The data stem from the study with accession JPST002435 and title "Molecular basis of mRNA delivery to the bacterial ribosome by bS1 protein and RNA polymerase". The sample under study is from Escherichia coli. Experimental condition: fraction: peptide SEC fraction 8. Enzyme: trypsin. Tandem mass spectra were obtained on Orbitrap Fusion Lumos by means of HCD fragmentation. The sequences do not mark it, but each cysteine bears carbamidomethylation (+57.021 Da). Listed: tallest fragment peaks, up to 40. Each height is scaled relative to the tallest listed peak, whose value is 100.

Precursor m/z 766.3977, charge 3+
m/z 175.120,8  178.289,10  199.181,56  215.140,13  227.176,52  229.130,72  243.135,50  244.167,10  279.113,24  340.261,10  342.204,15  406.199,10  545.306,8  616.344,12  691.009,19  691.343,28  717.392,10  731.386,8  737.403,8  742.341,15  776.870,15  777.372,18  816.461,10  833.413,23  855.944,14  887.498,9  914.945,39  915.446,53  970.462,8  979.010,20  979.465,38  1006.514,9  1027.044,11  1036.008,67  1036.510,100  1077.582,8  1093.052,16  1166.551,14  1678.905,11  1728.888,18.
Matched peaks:
- 175.12: y1
- 199.18: a2
- 227.18: b2
- 340.26: b3
- 406.20: int(LEY)
- 691.01: y15+++
- 691.34: y15+++ isotope
- 731.39: y5
- 776.87: y11++
- 777.37: y11++ isotope
- 833.41: y12++
- 914.95: y13++
- 915.45: y13++ isotope
- 970.46: y14-H2O++
- 979.47: y14++
- 1036.01: y15++
- 1036.51: y15++ isotope
- 1166.55: y8
Leading candidate: LLLEYLEEKYE(me)EHLYE(me)R, 0.40; LLLEYLEEKYEE(me)HLYE(me)R, 0.40
The doubt is over which residue is modified.
Taxon: Schistosoma japonicum